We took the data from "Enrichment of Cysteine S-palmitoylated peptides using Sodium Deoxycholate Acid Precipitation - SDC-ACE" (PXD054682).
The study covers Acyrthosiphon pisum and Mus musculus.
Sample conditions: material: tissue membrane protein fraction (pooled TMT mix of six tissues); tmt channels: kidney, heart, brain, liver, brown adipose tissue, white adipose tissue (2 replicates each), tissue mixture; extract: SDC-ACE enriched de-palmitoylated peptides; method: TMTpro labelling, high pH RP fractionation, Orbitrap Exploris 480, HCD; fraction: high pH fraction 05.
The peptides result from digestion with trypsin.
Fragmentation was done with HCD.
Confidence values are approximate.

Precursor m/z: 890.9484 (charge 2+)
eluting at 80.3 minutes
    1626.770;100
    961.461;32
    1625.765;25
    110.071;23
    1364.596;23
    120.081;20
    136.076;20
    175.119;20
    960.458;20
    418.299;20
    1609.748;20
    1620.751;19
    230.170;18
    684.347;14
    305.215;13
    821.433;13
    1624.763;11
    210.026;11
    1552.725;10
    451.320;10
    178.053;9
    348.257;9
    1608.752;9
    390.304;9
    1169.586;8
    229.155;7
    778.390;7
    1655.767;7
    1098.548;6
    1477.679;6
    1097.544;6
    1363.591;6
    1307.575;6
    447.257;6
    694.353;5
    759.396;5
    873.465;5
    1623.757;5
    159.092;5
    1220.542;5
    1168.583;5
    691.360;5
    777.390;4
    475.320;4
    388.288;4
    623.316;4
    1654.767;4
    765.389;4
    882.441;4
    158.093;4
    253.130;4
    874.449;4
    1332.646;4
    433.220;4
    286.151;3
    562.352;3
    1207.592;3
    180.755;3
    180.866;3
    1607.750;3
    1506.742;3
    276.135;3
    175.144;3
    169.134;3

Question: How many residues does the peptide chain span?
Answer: 13 residues.

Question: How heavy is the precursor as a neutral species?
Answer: Subtract 1.00728 from the m/z and multiply the result by 2: 1779.882 Da.

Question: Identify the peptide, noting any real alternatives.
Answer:
- [+304.2071]-LGSGSDFEAYFQR (confidence 99%)

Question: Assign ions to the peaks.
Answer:
- 120.081: immonium F
- 136.076: immonium Y
- 175.119: y1
- 960.458: y7
- 418.299: b1
- 684.347: y5
- 305.215: intact tag
- 821.433: b6
- 390.304: a1
- 1098.548: b8 M+1
- 1097.544: b8
- 1363.591: y12
- 1168.583: b9
- 475.320: b2
- 158.093: y1-NH3
- 433.220: y3-NH3
- 286.151: y2-NH3
- 562.352: b3

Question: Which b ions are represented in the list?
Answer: b1, b2, b3, b6, b8 and b9.